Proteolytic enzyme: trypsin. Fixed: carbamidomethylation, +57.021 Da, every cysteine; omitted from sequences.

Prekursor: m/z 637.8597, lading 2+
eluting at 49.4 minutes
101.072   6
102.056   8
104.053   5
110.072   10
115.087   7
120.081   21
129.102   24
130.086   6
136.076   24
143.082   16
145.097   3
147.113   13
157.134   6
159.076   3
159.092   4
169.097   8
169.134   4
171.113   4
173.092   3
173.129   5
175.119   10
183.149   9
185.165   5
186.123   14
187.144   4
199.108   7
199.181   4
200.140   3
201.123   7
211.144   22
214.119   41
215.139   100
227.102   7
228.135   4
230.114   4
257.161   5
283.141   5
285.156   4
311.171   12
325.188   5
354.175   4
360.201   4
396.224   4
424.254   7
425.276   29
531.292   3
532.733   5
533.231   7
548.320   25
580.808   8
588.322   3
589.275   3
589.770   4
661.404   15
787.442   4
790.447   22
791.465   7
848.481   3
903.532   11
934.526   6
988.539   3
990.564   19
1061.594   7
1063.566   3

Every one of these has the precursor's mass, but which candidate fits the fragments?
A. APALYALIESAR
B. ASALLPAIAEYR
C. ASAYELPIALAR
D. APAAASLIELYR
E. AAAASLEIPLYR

E: AAAASLEIPLYR. b and y ions with a match: 2 for A, 3 for B, 3 for C, 3 for D and 10 for E.

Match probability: 99%
Peak labels: 214.119 = b3, 548.320 = y4, 136.076 = imm. Y, 790.447 = y6, 990.564 = y8, 143.082 = b2, 661.404 = y5, 186.123 = a3, 903.532 = y7, 175.119 = y1, 102.056 = imm. E, 1061.594 = y9, 115.087 = a2, 257.161 = a4, 285.156 = b4, 230.114 = int. AAS, 354.175 = b5-H2O, 531.292 = y4-NH3